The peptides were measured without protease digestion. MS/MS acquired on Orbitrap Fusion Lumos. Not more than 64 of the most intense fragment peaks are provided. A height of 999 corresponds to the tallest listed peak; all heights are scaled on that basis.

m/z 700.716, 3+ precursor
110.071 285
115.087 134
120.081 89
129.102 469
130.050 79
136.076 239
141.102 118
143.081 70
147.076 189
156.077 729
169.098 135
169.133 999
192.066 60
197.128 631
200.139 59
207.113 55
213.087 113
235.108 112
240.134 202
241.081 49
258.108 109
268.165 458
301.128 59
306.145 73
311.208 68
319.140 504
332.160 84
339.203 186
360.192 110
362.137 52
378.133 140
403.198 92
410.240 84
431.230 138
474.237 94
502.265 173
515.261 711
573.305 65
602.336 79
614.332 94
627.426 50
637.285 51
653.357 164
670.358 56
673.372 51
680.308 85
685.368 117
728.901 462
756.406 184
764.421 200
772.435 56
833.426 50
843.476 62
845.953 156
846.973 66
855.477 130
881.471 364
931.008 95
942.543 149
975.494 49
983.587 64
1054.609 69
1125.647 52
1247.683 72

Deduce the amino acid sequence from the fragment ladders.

A neutral mass of 2099.126 Da follows from the precursor at m/z 700.716 with charge 3+.

Start at 19.018 (water plus a proton) and follow the y series from the C-terminus:
y1 156.077: +137.059 = H
y2 319.140: +163.063 = Y
y4 515.261: +196.121 = a gap that may be P + V (this step gives no order)
y5 614.332: +99.071 = V
y6 685.368: +71.036 = A
y7 756.406: +71.038 = A
y8 855.477: +99.071 = V
y10 1054.609: +199.132 = a gap that may be A + K (this step gives no order)
y11 1125.647: +71.038 = A
From the final y ion to the whole peptide (MH+): 974.49 = residues left unassigned

b series, N-terminal end first, starting from the mass of a proton (1.007):
b2 143.081: +142.074 = tentatively A + A
b3 240.134: +97.053 = P
b4 339.203: +99.069 = V
b5 410.240: +71.037 = A
b6 573.305: +163.065 = Y
b 975.494: +402.189 = residues left unassigned

Sequence with mass gaps: [142.074 Da]PVAY[402.189 Da]A[199.132 Da]VAAV[196.121 Da]YH.

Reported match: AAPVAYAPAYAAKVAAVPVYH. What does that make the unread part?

- AA: calculated 142.074, observed 142.074
- APAY: calculated 402.190, observed 402.189
- AK: calculated 199.132, observed 199.132
- PV: calculated 196.121, observed 196.121
Calculated mass 2099.120 Da; observed 2099.126 Da.

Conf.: 0.99
Peak assignments: 169.133 = int PV-CO; 156.077 = y1; 515.261 = y4; 197.128 = int PV; 319.140 = y2; 728.901 = y14(2+); 268.165 = int APV; 881.471 = y17(2+); 110.071 = H immonium; 136.076 = Y immonium; 240.134 = b3; 764.421 = y15(2+); 339.203 = b4; 756.406 = y7; 502.265 = int PVAYA; 653.357 = y19(3+); 845.953 = y16(2+); 431.230 = int PVAY; 169.098 = int AP; 115.087 = a2; 855.477 = y8; 141.102 = int AP-CO; 685.368 = y6; 235.108 = int AY; 360.192 = int PVY; 931.008 = y18(2+); 474.237 = int PAYAA; 614.332 = y5; 403.198 = int AYAP; 410.240 = b5; 332.160 = int YAP; 306.145 = int AYA; 143.081 = b2; 1054.609 = y10; 311.208 = a4; 573.305 = b6; 301.128 = y2-H2O; 200.139 = int AK; 207.113 = int AY-CO; 1125.647 = y11; 975.494 = b10